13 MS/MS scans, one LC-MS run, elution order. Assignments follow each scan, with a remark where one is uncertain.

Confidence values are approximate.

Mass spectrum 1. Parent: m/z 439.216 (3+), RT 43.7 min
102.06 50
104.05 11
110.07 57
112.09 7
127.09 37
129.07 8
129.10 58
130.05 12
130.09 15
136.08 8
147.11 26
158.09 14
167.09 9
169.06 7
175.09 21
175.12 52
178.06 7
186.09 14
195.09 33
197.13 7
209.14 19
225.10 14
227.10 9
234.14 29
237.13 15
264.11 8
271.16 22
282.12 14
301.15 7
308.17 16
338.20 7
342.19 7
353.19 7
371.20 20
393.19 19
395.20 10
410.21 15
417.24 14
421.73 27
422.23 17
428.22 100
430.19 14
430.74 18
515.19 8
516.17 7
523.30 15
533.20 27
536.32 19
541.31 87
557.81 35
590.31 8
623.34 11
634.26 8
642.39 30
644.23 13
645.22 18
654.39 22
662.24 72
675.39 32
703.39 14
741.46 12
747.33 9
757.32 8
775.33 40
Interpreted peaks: none
Proposed sequence: no peptide assigned

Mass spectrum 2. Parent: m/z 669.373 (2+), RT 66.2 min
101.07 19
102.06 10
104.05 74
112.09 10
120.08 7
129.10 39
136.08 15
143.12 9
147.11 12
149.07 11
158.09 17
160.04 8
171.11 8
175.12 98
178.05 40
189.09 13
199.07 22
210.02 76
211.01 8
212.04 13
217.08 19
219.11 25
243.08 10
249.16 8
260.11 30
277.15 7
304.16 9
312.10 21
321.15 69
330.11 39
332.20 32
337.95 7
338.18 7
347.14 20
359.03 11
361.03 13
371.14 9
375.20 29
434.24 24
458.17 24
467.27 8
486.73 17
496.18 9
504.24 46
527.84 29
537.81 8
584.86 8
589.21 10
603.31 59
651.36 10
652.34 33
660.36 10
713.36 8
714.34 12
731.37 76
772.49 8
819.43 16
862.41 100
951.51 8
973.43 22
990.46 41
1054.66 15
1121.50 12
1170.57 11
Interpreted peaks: none
Proposed sequence: not identified
Several fragments fit a peptide of similar m/z: ESMQMQVEAER [z=2] - y1 175.12, b2 217.08, y2 304.16, y3 375.20, y4 504.24, y5 603.31, y6 731.37, y7 862.41, y8 990.46, y9 1121.50

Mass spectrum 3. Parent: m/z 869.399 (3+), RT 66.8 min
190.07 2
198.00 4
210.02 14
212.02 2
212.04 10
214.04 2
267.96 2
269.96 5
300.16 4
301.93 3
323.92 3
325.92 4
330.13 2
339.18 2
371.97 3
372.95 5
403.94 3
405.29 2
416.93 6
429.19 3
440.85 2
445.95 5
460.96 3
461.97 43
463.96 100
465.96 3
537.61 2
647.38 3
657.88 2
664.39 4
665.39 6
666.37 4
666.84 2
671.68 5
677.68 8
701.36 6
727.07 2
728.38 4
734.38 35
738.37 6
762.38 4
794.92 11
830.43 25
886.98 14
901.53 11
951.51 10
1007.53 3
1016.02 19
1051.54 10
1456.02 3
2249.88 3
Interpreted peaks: none
Proposed sequence: unassigned

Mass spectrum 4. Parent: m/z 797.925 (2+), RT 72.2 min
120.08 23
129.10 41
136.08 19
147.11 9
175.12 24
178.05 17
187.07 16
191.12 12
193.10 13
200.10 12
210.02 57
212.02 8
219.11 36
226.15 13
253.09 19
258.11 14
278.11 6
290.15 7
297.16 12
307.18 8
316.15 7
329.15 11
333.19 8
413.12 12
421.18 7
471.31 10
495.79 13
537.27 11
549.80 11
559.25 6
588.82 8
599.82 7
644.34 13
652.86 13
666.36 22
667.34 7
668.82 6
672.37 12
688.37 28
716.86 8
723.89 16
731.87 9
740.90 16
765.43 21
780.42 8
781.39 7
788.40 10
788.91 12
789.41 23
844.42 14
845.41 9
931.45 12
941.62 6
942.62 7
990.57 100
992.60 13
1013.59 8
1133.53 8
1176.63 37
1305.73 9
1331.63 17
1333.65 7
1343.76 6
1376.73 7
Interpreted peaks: none
Proposed sequence: no peptide assigned

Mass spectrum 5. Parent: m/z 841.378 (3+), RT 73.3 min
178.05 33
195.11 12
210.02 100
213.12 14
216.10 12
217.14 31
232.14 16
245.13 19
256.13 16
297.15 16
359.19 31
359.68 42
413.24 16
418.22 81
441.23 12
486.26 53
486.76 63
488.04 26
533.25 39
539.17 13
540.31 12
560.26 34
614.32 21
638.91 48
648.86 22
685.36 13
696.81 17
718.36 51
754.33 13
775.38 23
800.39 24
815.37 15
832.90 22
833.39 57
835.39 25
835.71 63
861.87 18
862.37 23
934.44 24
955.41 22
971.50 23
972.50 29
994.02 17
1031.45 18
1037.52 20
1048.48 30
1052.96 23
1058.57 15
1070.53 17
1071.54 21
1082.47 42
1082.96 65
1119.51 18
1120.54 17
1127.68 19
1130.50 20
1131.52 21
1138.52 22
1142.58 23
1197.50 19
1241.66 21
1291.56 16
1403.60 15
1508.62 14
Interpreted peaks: none
Proposed sequence: not identified

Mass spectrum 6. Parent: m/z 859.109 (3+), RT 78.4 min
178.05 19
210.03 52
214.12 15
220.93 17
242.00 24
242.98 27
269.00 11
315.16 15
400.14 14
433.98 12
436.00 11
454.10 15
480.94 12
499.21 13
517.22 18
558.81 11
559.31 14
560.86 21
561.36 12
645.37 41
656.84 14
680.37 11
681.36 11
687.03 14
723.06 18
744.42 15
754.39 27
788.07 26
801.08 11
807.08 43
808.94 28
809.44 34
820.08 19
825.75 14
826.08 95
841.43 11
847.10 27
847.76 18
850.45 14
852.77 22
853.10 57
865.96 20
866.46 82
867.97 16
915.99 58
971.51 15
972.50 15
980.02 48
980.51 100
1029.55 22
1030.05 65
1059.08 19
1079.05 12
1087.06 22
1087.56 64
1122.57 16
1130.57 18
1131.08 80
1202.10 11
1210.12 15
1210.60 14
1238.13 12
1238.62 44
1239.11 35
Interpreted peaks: none
Proposed sequence: no confident match

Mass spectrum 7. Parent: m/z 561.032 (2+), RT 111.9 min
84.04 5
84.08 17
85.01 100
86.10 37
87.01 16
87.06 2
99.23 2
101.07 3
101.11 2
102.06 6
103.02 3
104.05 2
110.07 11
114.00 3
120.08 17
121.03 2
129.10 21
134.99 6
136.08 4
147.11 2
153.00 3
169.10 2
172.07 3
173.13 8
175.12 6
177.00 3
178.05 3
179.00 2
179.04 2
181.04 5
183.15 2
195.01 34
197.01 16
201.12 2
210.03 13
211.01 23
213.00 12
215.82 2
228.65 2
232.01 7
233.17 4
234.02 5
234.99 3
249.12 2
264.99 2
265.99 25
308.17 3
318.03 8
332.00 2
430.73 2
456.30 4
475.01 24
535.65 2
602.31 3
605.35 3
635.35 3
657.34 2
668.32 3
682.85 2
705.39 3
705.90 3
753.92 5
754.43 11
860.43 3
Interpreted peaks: none
Proposed sequence: no confident match

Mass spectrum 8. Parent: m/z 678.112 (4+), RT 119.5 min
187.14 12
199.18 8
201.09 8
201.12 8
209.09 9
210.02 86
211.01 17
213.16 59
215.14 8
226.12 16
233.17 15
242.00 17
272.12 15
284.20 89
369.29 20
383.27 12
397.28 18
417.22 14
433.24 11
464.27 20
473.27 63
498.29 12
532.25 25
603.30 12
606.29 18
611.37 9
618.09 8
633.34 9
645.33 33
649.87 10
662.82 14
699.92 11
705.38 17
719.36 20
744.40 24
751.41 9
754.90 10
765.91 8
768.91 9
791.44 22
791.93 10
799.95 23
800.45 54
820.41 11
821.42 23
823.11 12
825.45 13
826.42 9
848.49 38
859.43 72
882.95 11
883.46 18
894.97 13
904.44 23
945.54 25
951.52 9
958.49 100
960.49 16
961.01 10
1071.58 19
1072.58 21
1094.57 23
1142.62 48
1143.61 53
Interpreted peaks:
m/z 201.09: b2
m/z 272.12: b3
m/z 464.27: y8-H2O^2+
m/z 473.27: y8^2+
m/z 606.29: b12^2+
m/z 662.82: b13^2+
m/z 719.36: b14^2+
m/z 768.91: b15^2+
m/z 848.49: y7
m/z 882.95: b17^2+
m/z 883.46: b17^2+ isotope
m/z 945.54: y8
Proposed sequence: [+42.0106]-ASASGAMAKHEQILVLDPPTDLKFK
Chance of being right: 0.90

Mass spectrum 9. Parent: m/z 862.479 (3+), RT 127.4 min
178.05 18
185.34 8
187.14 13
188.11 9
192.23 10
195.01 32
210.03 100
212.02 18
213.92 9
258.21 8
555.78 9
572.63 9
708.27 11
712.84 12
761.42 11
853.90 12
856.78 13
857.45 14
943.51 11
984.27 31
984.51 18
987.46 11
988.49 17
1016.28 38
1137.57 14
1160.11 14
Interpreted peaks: none
Proposed sequence: none found

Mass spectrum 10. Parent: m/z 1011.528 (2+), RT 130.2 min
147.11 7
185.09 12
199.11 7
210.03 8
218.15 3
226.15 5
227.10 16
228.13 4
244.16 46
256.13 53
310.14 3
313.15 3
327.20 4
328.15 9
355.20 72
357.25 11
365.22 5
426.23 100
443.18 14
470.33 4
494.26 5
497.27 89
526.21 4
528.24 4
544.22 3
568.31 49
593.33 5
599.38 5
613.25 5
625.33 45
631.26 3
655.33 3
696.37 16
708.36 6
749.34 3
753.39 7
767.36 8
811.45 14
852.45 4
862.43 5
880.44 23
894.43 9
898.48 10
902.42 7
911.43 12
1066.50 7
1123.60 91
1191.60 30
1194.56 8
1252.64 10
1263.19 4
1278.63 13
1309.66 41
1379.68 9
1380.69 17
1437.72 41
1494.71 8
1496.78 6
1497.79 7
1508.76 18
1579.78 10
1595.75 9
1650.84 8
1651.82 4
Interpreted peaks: none
Proposed sequence: unassigned
Several fragments fit a peptide of similar m/z: EAPETDTSPSLWDVEFAK [z=2] - y1 147.11, y2 218.15, y3 365.22, y4 494.26, y5 593.33, y6 708.36, y7 894.43, y10 1191.60, y11 1278.63, y12 1379.68, y13 1494.71, y14 1595.75

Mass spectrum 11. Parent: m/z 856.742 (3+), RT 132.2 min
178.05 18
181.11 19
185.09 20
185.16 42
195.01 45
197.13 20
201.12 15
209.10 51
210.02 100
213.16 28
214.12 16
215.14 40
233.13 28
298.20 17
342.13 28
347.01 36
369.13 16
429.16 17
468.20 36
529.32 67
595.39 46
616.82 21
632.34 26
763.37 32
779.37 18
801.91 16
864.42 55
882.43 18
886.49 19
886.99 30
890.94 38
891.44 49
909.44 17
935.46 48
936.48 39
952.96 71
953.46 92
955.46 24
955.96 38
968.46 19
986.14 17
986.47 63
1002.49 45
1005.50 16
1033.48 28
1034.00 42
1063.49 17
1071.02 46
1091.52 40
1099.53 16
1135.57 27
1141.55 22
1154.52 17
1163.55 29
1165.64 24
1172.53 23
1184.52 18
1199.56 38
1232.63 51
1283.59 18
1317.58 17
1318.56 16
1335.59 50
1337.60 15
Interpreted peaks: none
Proposed sequence: unidentified

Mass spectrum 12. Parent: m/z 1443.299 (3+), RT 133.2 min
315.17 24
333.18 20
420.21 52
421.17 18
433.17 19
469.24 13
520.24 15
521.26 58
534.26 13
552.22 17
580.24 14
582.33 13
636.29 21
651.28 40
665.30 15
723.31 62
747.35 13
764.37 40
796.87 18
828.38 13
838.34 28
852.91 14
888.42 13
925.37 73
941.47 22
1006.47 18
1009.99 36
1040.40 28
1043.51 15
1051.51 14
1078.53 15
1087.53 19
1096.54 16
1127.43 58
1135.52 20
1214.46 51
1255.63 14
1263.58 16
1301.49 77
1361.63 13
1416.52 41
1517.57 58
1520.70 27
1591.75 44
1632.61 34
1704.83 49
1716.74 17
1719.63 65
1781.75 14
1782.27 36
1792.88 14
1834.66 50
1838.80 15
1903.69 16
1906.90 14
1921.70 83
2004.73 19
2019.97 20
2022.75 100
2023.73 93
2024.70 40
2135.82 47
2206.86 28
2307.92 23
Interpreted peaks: none
Proposed sequence: unknown

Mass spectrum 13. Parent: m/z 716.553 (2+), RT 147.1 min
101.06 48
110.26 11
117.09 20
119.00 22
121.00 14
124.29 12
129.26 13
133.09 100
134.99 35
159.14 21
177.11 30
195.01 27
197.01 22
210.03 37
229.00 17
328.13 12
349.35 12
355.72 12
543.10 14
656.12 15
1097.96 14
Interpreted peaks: none
Proposed sequence: not identified

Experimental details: Species in the dataset: Homo sapiens and Mus musculus. enzyme=trypsin. The experiment used Q Exactive as its mass spectrometer.